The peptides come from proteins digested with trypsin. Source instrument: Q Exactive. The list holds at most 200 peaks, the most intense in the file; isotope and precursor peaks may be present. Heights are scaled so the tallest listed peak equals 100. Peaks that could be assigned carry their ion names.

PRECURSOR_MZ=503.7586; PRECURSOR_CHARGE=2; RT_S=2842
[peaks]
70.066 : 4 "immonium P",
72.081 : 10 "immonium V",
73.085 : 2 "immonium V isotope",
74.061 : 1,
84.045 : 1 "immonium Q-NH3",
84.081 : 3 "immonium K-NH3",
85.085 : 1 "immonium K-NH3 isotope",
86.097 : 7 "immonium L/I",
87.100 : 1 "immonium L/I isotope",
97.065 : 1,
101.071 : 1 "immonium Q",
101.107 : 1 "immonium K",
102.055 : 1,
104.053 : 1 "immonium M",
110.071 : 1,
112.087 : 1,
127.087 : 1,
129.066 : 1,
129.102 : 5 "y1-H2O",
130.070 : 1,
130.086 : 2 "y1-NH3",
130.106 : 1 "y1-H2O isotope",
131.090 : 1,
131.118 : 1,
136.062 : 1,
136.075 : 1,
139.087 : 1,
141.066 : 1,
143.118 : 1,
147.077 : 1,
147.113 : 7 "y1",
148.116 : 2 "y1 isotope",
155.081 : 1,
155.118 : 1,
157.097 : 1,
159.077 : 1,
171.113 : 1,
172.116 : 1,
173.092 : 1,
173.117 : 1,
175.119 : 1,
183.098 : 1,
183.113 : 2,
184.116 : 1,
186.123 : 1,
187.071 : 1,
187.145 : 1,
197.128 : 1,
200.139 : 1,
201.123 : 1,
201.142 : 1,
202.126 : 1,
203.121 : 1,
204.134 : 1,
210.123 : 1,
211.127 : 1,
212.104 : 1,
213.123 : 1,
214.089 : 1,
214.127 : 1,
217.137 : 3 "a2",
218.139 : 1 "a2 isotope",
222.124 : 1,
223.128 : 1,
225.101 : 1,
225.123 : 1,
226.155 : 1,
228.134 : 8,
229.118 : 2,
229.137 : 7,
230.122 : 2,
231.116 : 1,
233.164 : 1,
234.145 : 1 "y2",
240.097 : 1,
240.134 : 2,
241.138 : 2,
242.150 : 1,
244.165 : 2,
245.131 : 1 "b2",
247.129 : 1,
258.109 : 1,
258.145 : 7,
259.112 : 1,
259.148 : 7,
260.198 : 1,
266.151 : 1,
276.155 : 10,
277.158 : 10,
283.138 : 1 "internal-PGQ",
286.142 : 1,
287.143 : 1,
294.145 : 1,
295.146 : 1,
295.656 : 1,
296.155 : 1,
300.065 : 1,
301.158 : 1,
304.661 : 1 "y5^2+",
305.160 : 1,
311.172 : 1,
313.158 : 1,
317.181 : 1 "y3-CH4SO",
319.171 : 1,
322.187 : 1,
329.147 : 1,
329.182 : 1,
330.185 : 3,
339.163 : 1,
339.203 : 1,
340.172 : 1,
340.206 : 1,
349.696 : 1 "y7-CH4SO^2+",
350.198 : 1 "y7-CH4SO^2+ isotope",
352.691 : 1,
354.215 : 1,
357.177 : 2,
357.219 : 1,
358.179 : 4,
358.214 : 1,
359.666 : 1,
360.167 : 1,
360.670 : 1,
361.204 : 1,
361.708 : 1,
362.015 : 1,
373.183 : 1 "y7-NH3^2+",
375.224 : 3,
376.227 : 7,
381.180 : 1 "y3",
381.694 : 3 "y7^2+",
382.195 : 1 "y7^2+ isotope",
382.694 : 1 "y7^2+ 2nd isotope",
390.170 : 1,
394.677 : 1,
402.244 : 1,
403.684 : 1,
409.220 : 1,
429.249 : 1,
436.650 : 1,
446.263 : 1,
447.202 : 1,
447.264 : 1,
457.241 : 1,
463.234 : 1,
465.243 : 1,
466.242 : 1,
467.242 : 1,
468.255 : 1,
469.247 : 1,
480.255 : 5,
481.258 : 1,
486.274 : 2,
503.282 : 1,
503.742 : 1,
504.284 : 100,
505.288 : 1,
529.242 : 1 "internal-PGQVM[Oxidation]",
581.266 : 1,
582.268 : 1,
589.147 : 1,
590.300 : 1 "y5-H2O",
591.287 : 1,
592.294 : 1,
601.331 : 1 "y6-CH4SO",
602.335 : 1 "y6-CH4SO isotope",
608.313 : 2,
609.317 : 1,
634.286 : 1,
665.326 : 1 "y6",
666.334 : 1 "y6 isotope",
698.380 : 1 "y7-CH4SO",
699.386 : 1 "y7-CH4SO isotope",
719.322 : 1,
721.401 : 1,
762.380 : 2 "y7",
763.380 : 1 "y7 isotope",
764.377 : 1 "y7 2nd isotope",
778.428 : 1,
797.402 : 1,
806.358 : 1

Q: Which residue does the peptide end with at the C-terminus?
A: K = lysine.

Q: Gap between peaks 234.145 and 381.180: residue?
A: A difference of 147.035 is observed; it matches methionine (M) with oxidation, residue mass 147.035.

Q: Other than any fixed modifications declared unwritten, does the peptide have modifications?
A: The answer is yes: oxidation on M7.

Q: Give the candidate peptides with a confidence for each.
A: MLPGQVM[Oxidation]SK
Confidence: 0.99
Not ruled out: none

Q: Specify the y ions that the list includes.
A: y1, y2, y3, y5, y6 and y7.

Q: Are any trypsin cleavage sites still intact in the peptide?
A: Zero missed sites.